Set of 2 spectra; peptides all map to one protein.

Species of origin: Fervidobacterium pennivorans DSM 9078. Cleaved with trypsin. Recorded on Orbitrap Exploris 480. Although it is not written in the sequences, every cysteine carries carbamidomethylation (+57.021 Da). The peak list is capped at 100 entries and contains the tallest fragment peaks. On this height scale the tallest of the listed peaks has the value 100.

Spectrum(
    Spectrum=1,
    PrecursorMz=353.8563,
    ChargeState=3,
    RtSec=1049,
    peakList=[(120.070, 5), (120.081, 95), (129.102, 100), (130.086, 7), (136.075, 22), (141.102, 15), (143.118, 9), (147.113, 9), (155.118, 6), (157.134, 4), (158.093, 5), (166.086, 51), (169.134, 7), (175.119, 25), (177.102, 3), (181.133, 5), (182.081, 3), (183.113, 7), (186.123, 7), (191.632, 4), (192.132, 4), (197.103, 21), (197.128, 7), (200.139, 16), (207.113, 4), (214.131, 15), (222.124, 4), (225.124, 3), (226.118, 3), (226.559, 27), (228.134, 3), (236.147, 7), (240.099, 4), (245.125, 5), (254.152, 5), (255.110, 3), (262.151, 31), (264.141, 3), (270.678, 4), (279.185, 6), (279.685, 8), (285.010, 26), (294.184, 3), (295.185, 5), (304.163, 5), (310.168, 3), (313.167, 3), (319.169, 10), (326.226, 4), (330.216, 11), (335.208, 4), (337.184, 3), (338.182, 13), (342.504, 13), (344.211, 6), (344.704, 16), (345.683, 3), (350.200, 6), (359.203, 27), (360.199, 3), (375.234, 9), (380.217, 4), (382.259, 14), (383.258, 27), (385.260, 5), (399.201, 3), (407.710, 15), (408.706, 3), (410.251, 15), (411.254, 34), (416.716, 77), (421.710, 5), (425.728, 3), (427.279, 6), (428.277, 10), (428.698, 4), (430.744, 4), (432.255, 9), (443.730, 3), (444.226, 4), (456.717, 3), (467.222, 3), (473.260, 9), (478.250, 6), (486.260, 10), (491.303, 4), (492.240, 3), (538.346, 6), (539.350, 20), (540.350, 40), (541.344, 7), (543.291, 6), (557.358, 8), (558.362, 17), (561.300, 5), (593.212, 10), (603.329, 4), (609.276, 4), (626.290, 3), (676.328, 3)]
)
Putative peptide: NIDREGLSR [very strong, 99%]
Fragment annotation: y1-NH3 158.093, y1 175.119, a2 200.139, b2 228.134, y2-NH3 245.125, y2 262.151, y6-H2O^2 350.200, y6^2 359.203, y3 375.234, y7-H2O^2 407.710, y7^2 416.716, y4 432.255, y8^2 473.260, y5-H2O 543.291, y5 561.300

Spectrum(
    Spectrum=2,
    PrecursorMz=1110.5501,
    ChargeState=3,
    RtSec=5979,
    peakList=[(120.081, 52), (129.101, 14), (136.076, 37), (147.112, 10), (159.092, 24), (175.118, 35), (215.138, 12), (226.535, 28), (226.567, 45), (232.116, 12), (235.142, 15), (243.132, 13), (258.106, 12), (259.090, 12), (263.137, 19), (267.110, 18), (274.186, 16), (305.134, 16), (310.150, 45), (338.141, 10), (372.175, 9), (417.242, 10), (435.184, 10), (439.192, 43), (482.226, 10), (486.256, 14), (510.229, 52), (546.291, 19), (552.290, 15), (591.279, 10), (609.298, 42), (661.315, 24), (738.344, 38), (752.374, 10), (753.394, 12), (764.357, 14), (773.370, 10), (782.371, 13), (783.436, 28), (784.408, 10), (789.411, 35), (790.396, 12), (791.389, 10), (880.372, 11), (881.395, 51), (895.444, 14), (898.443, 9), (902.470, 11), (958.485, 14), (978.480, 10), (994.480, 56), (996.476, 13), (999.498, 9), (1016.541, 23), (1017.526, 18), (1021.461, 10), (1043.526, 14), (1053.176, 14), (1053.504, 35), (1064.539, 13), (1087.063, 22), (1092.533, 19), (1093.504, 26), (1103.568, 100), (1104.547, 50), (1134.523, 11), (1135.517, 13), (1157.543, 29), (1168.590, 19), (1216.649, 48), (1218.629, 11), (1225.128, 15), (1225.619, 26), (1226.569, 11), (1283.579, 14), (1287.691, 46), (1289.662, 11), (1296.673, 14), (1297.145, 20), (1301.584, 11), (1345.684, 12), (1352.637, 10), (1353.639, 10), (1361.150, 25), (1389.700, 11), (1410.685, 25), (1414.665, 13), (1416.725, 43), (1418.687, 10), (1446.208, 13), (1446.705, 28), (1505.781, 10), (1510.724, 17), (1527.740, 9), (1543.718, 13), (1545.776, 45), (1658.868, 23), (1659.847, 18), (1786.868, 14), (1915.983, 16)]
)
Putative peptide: TAHEAVEE(me)LYSGIEQLEEAISNIKDEIER [strong, 85%] / TAHEAVE(me)ELYSGIEQLEEAISNIKDEIER [very weak, 5%]
Fragment annotation for the first candidate: Imm-Y 136.076, y1 175.118, int. IE-CO 215.138, int. IE 243.132, int. EQ 258.106, int. EE 259.090, int. HE 267.110, b3 310.150, int. VEE(me) 372.175, y3 417.242, b4 439.192, int. IKDE 486.256, b5 510.229, y4 546.291, y9^2 552.290, b6-H2O 591.279, b6 609.298, y5 661.315, b7 738.344, y6 789.411, b8 881.395, y16^2 958.485, b9 994.480, y8-NH3 999.498, y8 1016.541, y18^2 1043.526, y19^2 1087.063, y9 1103.568, parent-H2O^3 1104.547, b10 1157.543, y20^2 1168.590, y10 1216.649, y21^2 1225.128, b11-H2O 1226.569, b12-H2O 1283.579, y11 1287.691, y22^2 1296.673, b12 1301.584, y23-NH3^2 1352.637, y23^2 1361.150, y24^2 1410.685, b13 1414.665, y12 1416.725, y25^2 1446.208, y25^2 M+1 1446.705, y26^2 1510.724, y13-H2O 1527.740, b14 1543.718, y13 1545.776, y14 1658.868, y16 1915.983

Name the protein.
Methyl-accepting transducer domain-containing protein (Ferpe_1331, H9UD15).

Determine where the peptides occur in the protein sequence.
NIDREGLSR (301-309), TAHEAVEELYSGIEQLEEAISNIKDEIER (383-411).

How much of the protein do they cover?
Coverage = 38/421 residues = 9%.